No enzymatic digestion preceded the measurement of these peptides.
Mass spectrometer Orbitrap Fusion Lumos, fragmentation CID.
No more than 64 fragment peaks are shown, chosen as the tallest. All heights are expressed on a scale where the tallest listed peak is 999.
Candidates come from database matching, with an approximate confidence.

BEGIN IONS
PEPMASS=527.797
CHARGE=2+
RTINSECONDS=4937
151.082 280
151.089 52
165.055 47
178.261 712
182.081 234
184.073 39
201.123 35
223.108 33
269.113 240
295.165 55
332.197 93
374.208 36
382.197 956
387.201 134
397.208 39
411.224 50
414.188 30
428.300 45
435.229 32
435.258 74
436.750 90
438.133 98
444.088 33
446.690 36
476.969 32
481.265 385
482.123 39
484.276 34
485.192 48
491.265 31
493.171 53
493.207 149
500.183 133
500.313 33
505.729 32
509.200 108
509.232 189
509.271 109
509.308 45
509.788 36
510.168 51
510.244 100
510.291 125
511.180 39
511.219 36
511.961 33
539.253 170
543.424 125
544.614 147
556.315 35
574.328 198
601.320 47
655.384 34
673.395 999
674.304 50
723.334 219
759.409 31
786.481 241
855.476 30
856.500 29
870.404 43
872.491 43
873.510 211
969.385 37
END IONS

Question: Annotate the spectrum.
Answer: y1 = 182.08; y2 = 269.11; y3 = 382.20; y4 = 481.27; b3 = 374.21; b5 = 574.33; b6 = 673.40; b7 = 786.48; b8 = 873.51; b5-H2O = 556.32; b6-H2O = 655.38; int SL = 201.12

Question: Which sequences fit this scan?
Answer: ILM[+15.9949]SLVLSY
Probability: 0.98
Other contenders: none

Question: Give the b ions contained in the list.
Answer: b3, b5, b6, b7 and b8.

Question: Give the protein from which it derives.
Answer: RNA polymerase I-specific transcription initiation factor RRN3 (RRN3, Q9NYV6), residues 316 to 324.

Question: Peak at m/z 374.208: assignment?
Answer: What appears at m/z 374.208 is b3, namely the first 3 residues (ILM), charge 1+.